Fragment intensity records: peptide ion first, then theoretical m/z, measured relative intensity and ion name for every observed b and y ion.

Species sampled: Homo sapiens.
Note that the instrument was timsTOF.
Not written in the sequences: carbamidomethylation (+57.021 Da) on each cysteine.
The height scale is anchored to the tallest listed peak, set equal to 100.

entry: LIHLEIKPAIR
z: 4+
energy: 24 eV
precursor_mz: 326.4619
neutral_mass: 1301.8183
data:
  - [359.240, 88.8, "y(3)"]
  - [364.234, 96.8, "b(3)"]
  - [456.293, 88.8, "y(4)"]
  - [538.832, 100.0, "y(9)²⁺"]
  - [584.388, 35.2, "y(5)"]
  - [606.361, 85.6, "b(5)"]
  - [697.472, 54.4, "y(6)"]
  - [826.515, 63.2, "y(7)"]

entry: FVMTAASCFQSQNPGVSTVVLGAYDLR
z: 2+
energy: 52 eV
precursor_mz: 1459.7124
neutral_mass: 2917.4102
data:
  - [621.307, 59.6, "b(6)"]
  - [694.352, 48.5, "y(6)"]
  - [708.339, 71.7, "b(7)"]
  - [807.436, 59.6, "y(7)"]
  - [906.504, 67.7, "y(8)"]
  - [1106.620, 43.4, "y(10)"]
  - [1193.652, 100.0, "y(11)"]
  - [1446.795, 90.9, "y(14)"]
  - [1472.630, 60.6, "b(13)"]
  - [1560.838, 37.4, "y(15)"]

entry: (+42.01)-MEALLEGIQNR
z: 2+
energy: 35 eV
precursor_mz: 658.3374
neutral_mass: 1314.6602
data:
  - [289.162, 26.5, "y(2)"]
  - [303.101, 17.9, "b(2)"]
  - [374.138, 67.7, "b(3)"]
  - [417.220, 32.6, "y(3)"]
  - [487.222, 31.4, "b(4)"]
  - [530.305, 12.1, "y(4)"]
  - [587.326, 47.6, "y(5)"]
  - [600.306, 25.7, "b(5)"]
  - [716.369, 100.0, "y(6)"]
  - [729.349, 33.7, "b(6)"]
  - [786.370, 23.1, "b(7)"]
  - [829.453, 87.0, "y(7)"]
  - [899.454, 14.4, "b(8)"]
  - [942.537, 20.2, "y(8)"]
  - [1013.574, 13.5, "y(9)"]
  - [1142.616, 19.9, "y(10)"]

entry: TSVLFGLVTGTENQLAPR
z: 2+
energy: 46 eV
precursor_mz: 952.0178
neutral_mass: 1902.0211
data:
  - [272.172, 38.4, "y(2)"]
  - [288.155, 100.0, "b(3)"]
  - [343.209, 14.3, "y(3)"]
  - [401.239, 52.7, "b(4)"]
  - [456.293, 28.6, "y(4)"]
  - [548.308, 29.6, "b(5)"]
  - [584.352, 37.9, "y(5)"]
  - [605.329, 54.2, "b(6)"]
  - [698.394, 33.5, "y(6)"]
  - [718.413, 24.1, "b(7)"]
  - [817.482, 39.9, "b(8)"]
  - [827.437, 31.0, "y(7)"]
  - [918.529, 32.0, "b(9)"]
  - [928.485, 44.3, "y(8)"]
  - [985.506, 43.4, "y(9)"]
  - [1076.599, 16.3, "b(11)"]
  - [1086.554, 53.7, "y(10)"]
  - [1185.622, 92.6, "y(11)"]
  - [1205.641, 33.0, "b(12)"]
  - [1298.706, 17.2, "y(12)"]
  - [1355.728, 73.9, "y(13)"]
  - [1502.796, 46.3, "y(14)"]

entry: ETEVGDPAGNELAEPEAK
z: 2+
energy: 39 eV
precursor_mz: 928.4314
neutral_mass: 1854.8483
data:
  - [231.098, 33.3, "b(2)"]
  - [360.140, 58.9, "b(3)"]
  - [444.245, 100.0, "y(4)"]
  - [459.209, 53.6, "b(4)"]
  - [516.230, 57.1, "b(5)"]
  - [573.288, 25.0, "y(5)"]
  - [631.257, 74.4, "b(6)"]
  - [644.325, 22.0, "y(6)"]
  - [728.310, 28.6, "b(7)"]
  - [757.409, 44.0, "y(7)"]
  - [799.347, 43.5, "b(8)"]
  - [856.368, 91.7, "b(9)"]
  - [886.452, 66.7, "y(8)"]
  - [1000.495, 39.3, "y(9)"]
  - [1057.516, 47.0, "y(10)"]
  - [1128.553, 30.3, "y(11)"]
  - [1212.538, 32.7, "b(12)"]
  - [1225.606, 81.0, "y(12)"]
  - [1283.575, 16.1, "b(13)"]
  - [1340.633, 48.2, "y(13)"]
  - [1397.654, 27.4, "y(14)"]
  - [1412.618, 51.8, "b(14)"]
  - [1496.723, 20.2, "y(15)"]

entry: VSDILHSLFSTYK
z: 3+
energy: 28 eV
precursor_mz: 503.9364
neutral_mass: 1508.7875
data:
  - [498.256, 75.8, "y(4)"]
  - [604.837, 67.2, "y(10)²⁺"]
  - [662.351, 100.0, "y(11)²⁺"]
  - [705.867, 93.0, "y(12)²⁺"]
  - [758.408, 78.1, "y(6)"]
  - [845.440, 50.8, "y(7)"]
  - [982.499, 47.7, "y(8)"]
  - [1095.583, 33.6, "y(9)"]

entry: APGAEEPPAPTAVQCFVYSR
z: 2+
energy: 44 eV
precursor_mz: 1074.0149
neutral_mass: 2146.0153
data:
  - [555.241, 100.0, "b(6)"]
  - [652.294, 42.8, "b(7)"]
  - [671.351, 25.5, "y(5)"]
  - [749.346, 21.1, "b(8)"]
  - [820.384, 46.6, "b(9)"]
  - [959.440, 31.1, "y(7)"]
  - [1018.484, 26.1, "b(11)"]
  - [1327.646, 42.8, "y(11)"]
  - [1592.789, 32.9, "y(14)"]

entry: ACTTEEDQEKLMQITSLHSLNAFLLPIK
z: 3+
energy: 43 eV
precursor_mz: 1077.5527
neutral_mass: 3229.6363
data:
  - [357.250, 82.4, "y(3)"]
  - [470.334, 100.0, "y(4)"]
  - [583.418, 57.1, "y(5)"]
  - [726.932, 90.1, "y(13)²⁺"]
  - [782.835, 97.8, "b(13)²⁺"]
  - [801.523, 89.0, "y(7)"]
  - [1064.384, 48.3, "b(9)"]
  - [1252.741, 47.2, "y(11)"]